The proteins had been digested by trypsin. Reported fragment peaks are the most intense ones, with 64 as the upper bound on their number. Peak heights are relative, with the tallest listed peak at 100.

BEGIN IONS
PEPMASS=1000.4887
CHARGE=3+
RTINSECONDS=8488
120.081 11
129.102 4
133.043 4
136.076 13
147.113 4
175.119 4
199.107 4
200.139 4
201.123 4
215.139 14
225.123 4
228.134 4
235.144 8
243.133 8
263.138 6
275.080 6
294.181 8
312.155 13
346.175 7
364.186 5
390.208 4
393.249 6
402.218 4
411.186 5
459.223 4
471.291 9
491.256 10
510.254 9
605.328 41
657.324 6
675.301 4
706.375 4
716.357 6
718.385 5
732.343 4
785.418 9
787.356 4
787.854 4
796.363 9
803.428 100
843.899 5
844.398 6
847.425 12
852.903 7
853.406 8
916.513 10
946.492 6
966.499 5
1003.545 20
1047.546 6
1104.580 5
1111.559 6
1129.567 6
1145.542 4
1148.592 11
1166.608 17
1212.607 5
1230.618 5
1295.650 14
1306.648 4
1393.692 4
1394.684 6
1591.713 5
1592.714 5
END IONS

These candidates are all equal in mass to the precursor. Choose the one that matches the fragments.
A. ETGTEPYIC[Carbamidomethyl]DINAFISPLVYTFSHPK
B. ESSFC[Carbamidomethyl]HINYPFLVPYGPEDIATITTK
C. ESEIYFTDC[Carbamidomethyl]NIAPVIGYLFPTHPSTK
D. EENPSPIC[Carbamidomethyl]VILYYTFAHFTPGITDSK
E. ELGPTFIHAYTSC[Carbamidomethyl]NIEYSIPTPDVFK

ELGPTFIHAYTSC[Carbamidomethyl]NIEYSIPTPDVFK (E). b and y ions matched in the spectrum: 2 for A, 1 for B, 1 for C, 1 for D and 18 for E.

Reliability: 0.99
Identified fragments: y1 (147.11), y2 (294.18), y3 (393.25), y5 (605.33), y6 (706.38), y7 (803.43), y7^2 (402.22), y8 (916.51), y9 (1003.55), y10 (1166.61), y11 (1295.65), b2 (243.13), b9 (966.50), b10 (1129.57), b11 (1230.62), b14 (1591.71), b14^2 (796.36), b15^2 (852.90), y1-H2O (129.10), y7-H2O (785.42), y10-H2O (1148.59), b2-H2O (225.12), b10-H2O (1111.56), b11-H2O (1212.61), b14-H2O^2 (787.36), b14-NH3^2 (787.85), b15-H2O^2 (843.90), b15-NH3^2 (844.40), a2 (215.14), internal PT (199.11), internal NI-CO (200.14), internal SI (201.12), internal NI (228.13), internal C[Carbamidomethyl]N (275.08), internal PDV (312.16), internal PTF (346.18), internal YSI (364.19), internal PTPD (411.19), internal PDVF (459.22), internal PTPDV (510.25), internal PTPDVF (657.32), immonium F (120.08), immonium C(cam) (133.04), immonium Y (136.08), b15^2 13C (853.41), b14 13C (1592.71)